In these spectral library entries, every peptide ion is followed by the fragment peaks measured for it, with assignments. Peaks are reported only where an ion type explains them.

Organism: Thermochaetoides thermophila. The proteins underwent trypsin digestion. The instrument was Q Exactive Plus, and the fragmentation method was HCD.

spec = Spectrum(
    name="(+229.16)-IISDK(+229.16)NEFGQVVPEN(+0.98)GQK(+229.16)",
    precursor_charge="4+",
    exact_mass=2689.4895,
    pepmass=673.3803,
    moz=[120.080, 199.107, 227.102, 230.169, 343.253, 376.275, 442.736, 451.741, 456.338, 504.333, 508.331, 561.354, 565.351, 629.872, 658.390, 676.381, 703.408, 731.918, 795.947, 805.424, 836.971, 845.481, 884.467, 895.016, 902.476],
    y=[1360, 844, 969, 1428, 495, 2133, 365, 3293, 323, 457, 272, 2166, 757, 3591, 396, 3357, 1385, 2018, 10000, 1038, 278, 5796, 477, 1774, 6191],
    ion=["imm F", "internal PE-CO", "internal PE", "intact tag", "b1", "y1", "y6-H2O++", "y6++", "b2", "y2", "b5++", "y3", "b6++", "b7++", "b4", "y4", "b8++", "b9++", "b10++", "y5", "b11-NH3++", "b11++", "y6-H2O", "b12++", "y6"]
)
Assignment confidence: confident

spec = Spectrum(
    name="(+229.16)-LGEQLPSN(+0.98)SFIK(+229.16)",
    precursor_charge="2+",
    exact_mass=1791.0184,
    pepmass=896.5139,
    moz=[230.170, 315.259, 343.253, 376.275, 400.274, 489.359, 501.321, 529.317, 629.381, 636.428, 657.376, 723.459, 742.466, 770.460, 838.486, 925.526, 926.546, 954.545, 1022.570, 1069.570, 1135.658, 1156.602, 1263.712, 1303.667, 1416.749, 1431.775, 1432.751, 1449.777],
    y=[5558, 1050, 1486, 4785, 737, 1220, 797, 3054, 1343, 1140, 7137, 10000, 2951, 7584, 2410, 933, 561, 811, 8549, 5754, 1309, 636, 762, 676, 588, 468, 896, 1106],
    ion=["intact tag", "a1", "b1", "y1", "b2", "y2", "a3", "b3", "a4", "y3", "b4", "y4", "a5", "b5", "y5", "y6", "a7", "b7", "y7", "b8", "y8", "b9", "y9", "b10", "b11", "y11-H2O", "y11-NH3", "y11"]
)
Assignment confidence: confident

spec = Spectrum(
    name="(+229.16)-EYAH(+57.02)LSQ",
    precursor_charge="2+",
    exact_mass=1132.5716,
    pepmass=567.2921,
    moz=[110.071, 147.076, 230.170, 234.108, 308.170, 359.212, 394.199, 450.741, 485.252, 494.257, 522.273, 541.270, 558.285, 565.317, 593.312, 759.398, 787.393],
    y=[305, 229, 750, 303, 180, 378, 10000, 1114, 704, 1637, 896, 212, 534, 599, 5854, 320, 342],
    ion=["imm H", "y1", "intact tag", "y2", "internal H(+57.02)L", "b1", "b4++", "b5++", "b6-H2O++", "b6++", "b2", "y4", "prec-H2O++", "a3", "b3", "a4", "b4"]
)
Assignment confidence: probable